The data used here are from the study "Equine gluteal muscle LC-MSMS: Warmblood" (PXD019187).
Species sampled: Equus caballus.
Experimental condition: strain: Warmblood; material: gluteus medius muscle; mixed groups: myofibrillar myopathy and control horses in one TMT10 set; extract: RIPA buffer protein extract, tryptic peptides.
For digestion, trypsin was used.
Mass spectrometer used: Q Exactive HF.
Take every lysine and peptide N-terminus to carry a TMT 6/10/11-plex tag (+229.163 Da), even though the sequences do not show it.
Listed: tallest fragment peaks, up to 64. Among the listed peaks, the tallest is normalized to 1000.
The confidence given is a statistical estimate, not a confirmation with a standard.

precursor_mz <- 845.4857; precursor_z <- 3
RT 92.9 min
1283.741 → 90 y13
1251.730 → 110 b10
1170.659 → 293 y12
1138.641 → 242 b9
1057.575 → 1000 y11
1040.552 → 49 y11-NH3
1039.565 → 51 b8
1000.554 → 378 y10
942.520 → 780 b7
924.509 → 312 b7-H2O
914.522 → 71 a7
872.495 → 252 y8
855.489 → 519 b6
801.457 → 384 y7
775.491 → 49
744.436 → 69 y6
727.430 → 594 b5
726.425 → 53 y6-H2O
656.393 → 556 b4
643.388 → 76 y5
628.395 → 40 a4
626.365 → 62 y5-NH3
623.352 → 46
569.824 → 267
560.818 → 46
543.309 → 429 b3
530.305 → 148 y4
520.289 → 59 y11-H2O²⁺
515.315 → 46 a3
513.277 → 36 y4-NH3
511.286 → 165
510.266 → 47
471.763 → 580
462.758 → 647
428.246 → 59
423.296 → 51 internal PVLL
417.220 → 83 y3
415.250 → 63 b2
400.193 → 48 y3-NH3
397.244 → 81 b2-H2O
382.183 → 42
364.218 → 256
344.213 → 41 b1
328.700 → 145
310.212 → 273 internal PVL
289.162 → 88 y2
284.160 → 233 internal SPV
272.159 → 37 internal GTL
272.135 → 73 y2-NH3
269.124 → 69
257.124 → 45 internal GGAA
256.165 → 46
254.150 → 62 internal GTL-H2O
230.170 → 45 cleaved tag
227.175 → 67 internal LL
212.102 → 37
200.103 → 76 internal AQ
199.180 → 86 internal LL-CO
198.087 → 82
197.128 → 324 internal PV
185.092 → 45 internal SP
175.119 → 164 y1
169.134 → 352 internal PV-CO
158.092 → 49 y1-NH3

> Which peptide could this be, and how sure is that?
  NAQIAQSPVLLLGGAAGTLLQNR, probability 0.99

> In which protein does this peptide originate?
2-hydroxyacyl-CoA lyase 2 (ILVBL, F6QMZ5), residues 139 to 161.

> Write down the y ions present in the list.
y1, y2, y3, y4, y5, y6, y7, y8, y10, y11, y12 and y13.